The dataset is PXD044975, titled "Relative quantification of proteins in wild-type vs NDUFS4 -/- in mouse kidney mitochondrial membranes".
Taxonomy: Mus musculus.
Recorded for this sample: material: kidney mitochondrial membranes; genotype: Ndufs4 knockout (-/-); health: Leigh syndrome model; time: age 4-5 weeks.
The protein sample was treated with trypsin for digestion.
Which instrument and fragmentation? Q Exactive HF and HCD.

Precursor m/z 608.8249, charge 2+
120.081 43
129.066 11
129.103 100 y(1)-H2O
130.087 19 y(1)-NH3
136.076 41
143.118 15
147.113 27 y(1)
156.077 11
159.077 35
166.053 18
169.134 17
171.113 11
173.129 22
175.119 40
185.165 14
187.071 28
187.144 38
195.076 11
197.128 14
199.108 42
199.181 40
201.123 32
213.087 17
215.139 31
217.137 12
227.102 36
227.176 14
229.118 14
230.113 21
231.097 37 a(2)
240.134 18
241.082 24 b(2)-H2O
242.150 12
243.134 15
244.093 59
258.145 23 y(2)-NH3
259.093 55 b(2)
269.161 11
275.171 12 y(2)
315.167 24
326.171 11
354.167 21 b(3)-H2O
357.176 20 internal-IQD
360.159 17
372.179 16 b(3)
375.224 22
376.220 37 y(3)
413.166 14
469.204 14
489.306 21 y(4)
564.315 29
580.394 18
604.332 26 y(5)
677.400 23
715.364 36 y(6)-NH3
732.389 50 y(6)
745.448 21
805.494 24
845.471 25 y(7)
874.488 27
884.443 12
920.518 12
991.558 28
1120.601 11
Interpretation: EELIQDITQK
ID confidence: 0.99
Monoisotopic mass: 1215.6347 Da
Share of listed intensity explained: 34%
Cleavages seen: 8 of 9
Source protein: Ezrin (Ezr, P26040)
Organism: Mus musculus
Peptide ends: one end was not made by the enzyme